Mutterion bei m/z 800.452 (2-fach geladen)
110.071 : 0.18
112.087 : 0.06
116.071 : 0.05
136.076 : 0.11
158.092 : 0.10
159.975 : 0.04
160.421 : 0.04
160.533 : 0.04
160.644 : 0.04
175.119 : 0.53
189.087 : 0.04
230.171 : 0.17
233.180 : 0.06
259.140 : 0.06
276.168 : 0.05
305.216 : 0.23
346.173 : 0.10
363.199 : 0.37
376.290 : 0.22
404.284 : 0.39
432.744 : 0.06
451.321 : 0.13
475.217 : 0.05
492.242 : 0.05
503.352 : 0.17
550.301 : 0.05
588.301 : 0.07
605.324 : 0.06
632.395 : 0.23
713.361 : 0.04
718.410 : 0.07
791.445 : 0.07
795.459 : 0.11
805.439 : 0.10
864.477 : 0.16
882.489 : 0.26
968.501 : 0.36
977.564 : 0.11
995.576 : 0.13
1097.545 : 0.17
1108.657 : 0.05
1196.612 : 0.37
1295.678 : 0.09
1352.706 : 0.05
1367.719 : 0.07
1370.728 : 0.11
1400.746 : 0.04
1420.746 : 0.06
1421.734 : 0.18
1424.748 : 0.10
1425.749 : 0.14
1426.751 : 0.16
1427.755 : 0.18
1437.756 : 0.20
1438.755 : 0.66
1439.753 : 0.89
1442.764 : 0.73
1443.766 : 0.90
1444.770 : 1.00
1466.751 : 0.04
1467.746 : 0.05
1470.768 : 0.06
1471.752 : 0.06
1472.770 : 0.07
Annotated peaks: 175.119 y1; 276.168 y2; 363.199 y3; 492.242 y4; 605.324 y5; 718.410 y6; 805.439 y7; 968.501 y8; 1097.545 y9; 1196.612 y10; 404.284 b1; 503.352 b2; 632.395 b3; 795.459 b4; 882.489 b5; 995.576 b6; 1108.657 b7; 158.092 y1-NH3; 259.140 y2-NH3; 346.173 y3-NH3; 475.217 y4-NH3; 588.301 y5-NH3; 864.477 b5-H2O; 977.564 b6-H2O; 376.290 a1; 791.445 prec-H2O(2+); 112.087 immonium R-NH3; 136.076 immonium Y; 305.216 intact tag
Putative peptide: (+304.21)-VVEYSLLESTR 99%
PTMs: a TMTpro tag on the N-terminus
Calculated mass: 1598.8840 Da
Matched intensity: 41%
Bond coverage: 10 of 10
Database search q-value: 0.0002
Protein match: Electron transfer flavoprotein beta subunit lysine methyltransferase (ETFBKMT, Q8IXQ9)
Location: 236-246
Protein's organism: Homo sapiens
Measured neutral mass: 1598.889 Da

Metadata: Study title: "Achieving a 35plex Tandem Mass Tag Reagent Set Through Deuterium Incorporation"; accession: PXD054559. Origin (species): Homo sapiens. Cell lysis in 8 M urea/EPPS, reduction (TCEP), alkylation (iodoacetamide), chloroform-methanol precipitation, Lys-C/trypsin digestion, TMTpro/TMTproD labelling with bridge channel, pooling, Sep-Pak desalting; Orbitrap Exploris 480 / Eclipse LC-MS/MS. Conditions of this sample: material: cells. enzyme=trypsin. Fragmentation: HCD.